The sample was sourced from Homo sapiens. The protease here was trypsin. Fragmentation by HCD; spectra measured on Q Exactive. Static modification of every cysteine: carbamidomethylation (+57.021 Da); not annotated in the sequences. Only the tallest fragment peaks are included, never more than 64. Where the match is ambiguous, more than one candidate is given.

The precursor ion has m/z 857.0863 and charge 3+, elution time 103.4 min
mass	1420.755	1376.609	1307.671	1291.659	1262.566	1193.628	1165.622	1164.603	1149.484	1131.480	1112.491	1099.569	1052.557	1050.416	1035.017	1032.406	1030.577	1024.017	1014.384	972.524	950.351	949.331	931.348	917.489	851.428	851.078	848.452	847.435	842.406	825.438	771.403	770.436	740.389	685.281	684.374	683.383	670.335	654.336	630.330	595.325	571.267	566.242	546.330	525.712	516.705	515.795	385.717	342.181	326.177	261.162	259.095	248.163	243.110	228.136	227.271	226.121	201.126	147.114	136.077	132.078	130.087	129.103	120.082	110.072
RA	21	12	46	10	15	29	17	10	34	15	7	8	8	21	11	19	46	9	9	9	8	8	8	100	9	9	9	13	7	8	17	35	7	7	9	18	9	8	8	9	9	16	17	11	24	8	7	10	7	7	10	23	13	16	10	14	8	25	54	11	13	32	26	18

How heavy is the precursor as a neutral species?
Multiplying (m/z − 1.00728) by 3 gives a neutral mass of 2568.237 Da.

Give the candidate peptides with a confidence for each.
EENKSDMN[Deamidated]TVLNYIFSHAQVTK (high, 90%)

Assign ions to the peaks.
imm H 110.072
imm F 120.082
y1-H2O 129.103
y1-NH3 130.087
imm Y 136.077
y1 147.114
internal TV 201.126
internal LN 228.136
y2 248.163
b2 259.095
internal IF 261.162
y7 2+ 385.717
y9 2+ 515.795
b9-H2O 2+ 516.705
b9 2+ 525.712
y5 546.330
b10-H2O 2+ 566.242
y11 2+ 654.336
y6 683.383
b6-H2O 685.281
y7 770.436
p-H2O 3+ 851.078
p-NH3 3+ 851.428
y8 917.489
b8-H2O 931.348
y9 1030.577
b9-H2O 1032.406
y18 2+ 1035.017
b9 1050.416
b10-H2O 1131.480
b10 1149.484
y10 1193.628
b11 1262.566
y11 1307.671
b12 1376.609
y12 1420.755

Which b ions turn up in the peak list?
b2, b9, b10, b11 and b12.